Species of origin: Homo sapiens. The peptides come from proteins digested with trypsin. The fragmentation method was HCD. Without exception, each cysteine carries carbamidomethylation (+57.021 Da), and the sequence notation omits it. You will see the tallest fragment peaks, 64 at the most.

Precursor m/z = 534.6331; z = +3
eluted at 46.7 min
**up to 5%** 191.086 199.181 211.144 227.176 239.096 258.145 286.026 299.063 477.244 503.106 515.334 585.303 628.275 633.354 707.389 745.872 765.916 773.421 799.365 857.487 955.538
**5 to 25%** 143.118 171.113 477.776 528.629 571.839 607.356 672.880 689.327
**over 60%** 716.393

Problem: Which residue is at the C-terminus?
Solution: Arginine, i.e. R.

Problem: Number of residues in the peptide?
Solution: Residues: 15.

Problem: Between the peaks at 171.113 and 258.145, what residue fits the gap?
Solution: With a residue mass of 87.032, serine (S) matches the gap of 87.032.

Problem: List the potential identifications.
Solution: AVSMASAARELVIQR
P(correct): 99%

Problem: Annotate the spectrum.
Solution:
mz,ion
515.334,y4
571.839,y10²⁺
607.356,y11²⁺
672.880,y12²⁺
716.393,y13²⁺
171.113,b2
258.145,b3
689.327,b8
707.389,y13-H2O²⁺
585.303,b12-NH3²⁺
143.118,a2
528.629,p-H2O³⁺

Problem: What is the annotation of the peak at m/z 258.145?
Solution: Ion: b3. m/z: 258.145. Corresponds to the first 3 residues (AVS), charge 1+.

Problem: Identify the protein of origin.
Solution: B box and SPRY domain-containing protein (BSPRY, Q5W0U4), residues 99 to 113.

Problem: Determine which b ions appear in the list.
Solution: b2, b3 and b8.